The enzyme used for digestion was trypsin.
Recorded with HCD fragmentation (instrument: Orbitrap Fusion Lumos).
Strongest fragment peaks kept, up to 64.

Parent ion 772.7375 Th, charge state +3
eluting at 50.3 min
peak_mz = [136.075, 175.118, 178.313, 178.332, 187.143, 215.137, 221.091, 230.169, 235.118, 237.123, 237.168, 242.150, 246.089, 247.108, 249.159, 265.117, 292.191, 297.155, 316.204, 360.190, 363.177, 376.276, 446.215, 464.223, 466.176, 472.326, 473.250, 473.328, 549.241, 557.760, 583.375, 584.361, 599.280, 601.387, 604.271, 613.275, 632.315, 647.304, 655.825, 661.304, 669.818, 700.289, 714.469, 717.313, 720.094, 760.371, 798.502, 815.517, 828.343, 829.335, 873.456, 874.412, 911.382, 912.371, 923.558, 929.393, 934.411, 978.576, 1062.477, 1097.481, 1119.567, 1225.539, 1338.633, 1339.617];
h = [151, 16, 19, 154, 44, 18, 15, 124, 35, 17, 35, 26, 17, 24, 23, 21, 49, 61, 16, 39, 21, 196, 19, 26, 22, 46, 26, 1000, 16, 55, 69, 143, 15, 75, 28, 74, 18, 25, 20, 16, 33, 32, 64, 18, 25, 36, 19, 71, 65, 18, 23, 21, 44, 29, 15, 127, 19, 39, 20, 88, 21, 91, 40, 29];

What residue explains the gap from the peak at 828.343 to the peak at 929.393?
Taking the difference yields 101.050, in agreement with threonine (T), residue mass 101.048.

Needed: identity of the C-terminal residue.
K = lysine.

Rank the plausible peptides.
{"YGMNPHQTPAQLYTLQPK(tmt)": "confident, 99%"}

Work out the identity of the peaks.
mz,ion
136.075,immonium Y
187.143,internal TL-CO
215.137,internal TL
221.091,b(2)
230.169,cleaved tag
235.118,internal PH
237.123,internal YT-CO
237.168,y(2)++
242.150,internal QL
246.089,internal MN
247.108,internal YT-H2O
265.117,internal YT
297.155,internal PAQ
363.177,internal PHQ
376.276,y(1)
464.223,internal PHQT
466.176,b(4)
473.328,y(2)
549.241,b(10)++
583.375,y(3)-H2O
584.361,y(3)-NH3
601.387,y(3)
604.271,b(11)-H2O++
613.275,b(11)++
632.315,internal PHQTPA
661.304,b(12)-NH3++
669.818,b(12)++
700.289,b(6)
714.469,y(4)
815.517,y(5)
828.343,b(7)
911.382,b(8)-H2O
912.371,b(8)-NH3
929.393,b(8)
978.576,y(6)
1097.481,b(10)
1225.539,b(11)
1338.633,b(12)